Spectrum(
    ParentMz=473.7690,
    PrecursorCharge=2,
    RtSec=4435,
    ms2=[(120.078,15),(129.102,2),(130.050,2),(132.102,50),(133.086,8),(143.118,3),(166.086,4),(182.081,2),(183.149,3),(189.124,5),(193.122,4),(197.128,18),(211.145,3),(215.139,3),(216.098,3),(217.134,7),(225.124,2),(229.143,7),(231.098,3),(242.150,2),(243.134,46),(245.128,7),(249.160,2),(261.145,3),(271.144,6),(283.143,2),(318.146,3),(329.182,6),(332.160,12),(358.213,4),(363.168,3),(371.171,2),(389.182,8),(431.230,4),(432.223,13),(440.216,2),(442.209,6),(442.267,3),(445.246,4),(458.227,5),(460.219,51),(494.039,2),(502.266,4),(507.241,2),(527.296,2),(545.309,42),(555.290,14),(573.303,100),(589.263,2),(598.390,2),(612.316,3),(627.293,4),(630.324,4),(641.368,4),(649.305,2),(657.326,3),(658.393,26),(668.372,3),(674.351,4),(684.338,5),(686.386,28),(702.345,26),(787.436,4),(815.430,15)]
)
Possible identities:
- IPFSGALEL [medium]
- PLFSQLEI [very low]
Observed mass: 945.523 Da
Matched peaks under the best match: 132.102 [y1], 183.149 [a2], 211.145 [b2], 216.098 [int SGA], 217.134 [int PF-CO], 242.150 [int GAL], 243.134 [y2-H2O], 245.128 [int PF], 261.145 [y2], 329.182 [int SGAL], 332.160 [int PFS], 358.213 [b3], 363.168 [int FSGA], 389.182 [int PFSG], 445.246 [b4], 460.219 [int PFSGA], 502.266 [b5], 545.309 [a6], 555.290 [b6-H2O], 573.303 [b6], 658.393 [a7], 668.372 [b7-H2O], 686.386 [b7], 787.436 [a8], 815.430 [b8]

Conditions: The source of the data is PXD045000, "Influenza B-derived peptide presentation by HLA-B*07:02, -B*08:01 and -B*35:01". Source species: Homo sapiens. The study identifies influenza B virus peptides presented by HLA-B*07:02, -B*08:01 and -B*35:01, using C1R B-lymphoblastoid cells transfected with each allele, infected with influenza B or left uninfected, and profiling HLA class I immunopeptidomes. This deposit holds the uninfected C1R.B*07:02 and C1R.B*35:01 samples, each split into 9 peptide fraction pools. Conditions of this sample: strain: C1R.B*35:01; material: B-lymphoblastoid cells; genotype: transfected with HLA-B*35:01; treatment: uninfected; extract: HLA class I peptides immunopurified with W6/32 antibody; fraction: pool 4. No protease digestion was performed before the peptides were measured. The instrument used was Q Exactive.